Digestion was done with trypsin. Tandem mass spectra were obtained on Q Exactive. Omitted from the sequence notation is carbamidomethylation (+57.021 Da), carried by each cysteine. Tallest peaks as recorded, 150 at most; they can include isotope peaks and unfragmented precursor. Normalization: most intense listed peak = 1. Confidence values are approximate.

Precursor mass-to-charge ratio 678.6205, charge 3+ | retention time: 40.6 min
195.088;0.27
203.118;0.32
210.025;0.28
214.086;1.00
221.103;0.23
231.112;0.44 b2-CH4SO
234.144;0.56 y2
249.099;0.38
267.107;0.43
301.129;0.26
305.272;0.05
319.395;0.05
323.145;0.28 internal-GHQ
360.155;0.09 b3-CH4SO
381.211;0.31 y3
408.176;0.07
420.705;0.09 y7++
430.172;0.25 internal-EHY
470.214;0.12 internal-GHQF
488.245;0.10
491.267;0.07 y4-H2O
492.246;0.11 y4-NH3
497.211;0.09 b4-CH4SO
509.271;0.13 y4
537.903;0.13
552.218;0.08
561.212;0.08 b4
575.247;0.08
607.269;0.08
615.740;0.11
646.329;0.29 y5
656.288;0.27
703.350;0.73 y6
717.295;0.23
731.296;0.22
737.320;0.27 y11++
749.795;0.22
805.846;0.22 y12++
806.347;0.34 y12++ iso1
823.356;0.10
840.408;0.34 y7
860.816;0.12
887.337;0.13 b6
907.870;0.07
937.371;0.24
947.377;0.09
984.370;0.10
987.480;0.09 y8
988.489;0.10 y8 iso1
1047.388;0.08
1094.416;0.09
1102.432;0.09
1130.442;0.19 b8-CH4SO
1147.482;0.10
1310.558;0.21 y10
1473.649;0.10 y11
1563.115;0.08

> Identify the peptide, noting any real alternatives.
FM[Oxidation]EHYYCFHGHQFSK
Posterior probability: 0.99

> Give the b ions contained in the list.
b4 and b6.

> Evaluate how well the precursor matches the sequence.
The mass error is +2.4 ppm, as the calculated m/z is 678.6189.

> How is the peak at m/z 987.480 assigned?
m/z 987.480 corresponds to y8, i.e. the last 8 residues (FHGHQFSK), charge 1+.

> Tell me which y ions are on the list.
y2, y3, y4, y5, y6, y7, y8, y10, y11 and y12.